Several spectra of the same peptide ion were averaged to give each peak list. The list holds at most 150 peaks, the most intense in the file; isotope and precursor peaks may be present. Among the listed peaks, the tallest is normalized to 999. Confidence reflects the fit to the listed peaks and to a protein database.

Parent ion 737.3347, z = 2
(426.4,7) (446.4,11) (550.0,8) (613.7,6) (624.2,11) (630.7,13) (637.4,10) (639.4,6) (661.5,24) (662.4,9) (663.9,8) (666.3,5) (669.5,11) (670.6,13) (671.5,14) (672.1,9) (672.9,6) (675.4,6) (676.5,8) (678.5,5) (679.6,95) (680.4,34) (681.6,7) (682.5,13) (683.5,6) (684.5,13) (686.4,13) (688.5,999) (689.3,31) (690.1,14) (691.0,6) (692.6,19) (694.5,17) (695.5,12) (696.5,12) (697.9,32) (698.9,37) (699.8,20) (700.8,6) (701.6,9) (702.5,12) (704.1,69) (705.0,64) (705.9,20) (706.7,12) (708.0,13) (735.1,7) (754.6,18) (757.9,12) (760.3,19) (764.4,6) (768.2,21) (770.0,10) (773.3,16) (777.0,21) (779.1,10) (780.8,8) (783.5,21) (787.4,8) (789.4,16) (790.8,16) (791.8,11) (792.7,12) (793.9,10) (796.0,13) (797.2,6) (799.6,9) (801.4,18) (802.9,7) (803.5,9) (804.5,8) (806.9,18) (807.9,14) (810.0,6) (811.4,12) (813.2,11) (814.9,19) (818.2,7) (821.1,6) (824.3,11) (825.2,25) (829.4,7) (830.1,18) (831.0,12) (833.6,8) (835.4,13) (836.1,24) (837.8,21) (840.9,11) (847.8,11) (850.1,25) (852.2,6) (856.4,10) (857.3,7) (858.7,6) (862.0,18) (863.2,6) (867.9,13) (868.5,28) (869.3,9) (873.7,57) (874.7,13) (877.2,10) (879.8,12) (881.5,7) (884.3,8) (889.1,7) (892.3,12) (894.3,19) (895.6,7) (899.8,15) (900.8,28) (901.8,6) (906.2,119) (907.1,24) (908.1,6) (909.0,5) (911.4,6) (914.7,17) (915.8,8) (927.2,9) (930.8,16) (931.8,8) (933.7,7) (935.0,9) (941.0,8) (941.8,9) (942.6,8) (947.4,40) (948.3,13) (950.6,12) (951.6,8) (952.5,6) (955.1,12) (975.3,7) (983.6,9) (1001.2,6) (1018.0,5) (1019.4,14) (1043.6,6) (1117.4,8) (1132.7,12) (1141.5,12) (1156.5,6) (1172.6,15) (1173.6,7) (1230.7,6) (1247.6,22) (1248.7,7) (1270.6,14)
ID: KDLS(ph)FNNEIEGK
Confidence: 99%
Runners-up: n/a
Mods: phosphorylation on S4
Chemical formula: C60H97N16O25P
Theoretical neutral mass: 1472.6548 Da
Matched intensity: 33%
Order taken from the database: K1-K12
Ions assigned:
prec-H3PO4²⁺	688.5
y(11)-H3PO4	1247.6
b(6)-NH3	768.2
y(11)-H3PO4 iso1	1248.7

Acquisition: Sample: Plasmodium falciparum. Frag. method: CID. Fragment tolerance: 0.5 m/z.